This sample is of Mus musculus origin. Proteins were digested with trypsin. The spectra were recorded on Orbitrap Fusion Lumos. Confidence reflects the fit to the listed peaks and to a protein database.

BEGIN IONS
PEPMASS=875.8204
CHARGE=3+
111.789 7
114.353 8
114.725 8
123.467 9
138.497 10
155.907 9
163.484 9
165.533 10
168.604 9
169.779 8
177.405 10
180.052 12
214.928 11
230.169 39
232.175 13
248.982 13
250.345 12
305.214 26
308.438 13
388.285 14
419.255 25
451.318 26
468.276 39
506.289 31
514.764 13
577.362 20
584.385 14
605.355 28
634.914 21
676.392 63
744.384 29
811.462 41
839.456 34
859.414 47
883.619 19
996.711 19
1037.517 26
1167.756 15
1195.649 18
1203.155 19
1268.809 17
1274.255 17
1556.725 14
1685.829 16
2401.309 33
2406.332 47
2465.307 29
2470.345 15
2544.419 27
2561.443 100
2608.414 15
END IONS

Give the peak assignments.
y(1) +K[TMTpro] = 451.318; y(2) +K[TMTpro] = 883.619; y(3) +L = 996.711; y(5) +GN = 1167.756; y(5)(2+) = 584.385; y(6) +T = 1268.809; y(6)(2+) = 634.914; b(1) +[TMTpro]-N = 419.255; b(2) +S = 506.289; b(3) +V = 605.355; b(4) +A = 676.392; b(5) +Y = 839.456; b(7)-CH4SO = 1037.517; a(3) = 577.362; a(5) = 811.462; whole tag = 305.214

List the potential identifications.
[TMTpro]-NSVAYM[Oxidation]DQQTGNLK[TMTpro]K[TMTpro] - 0.99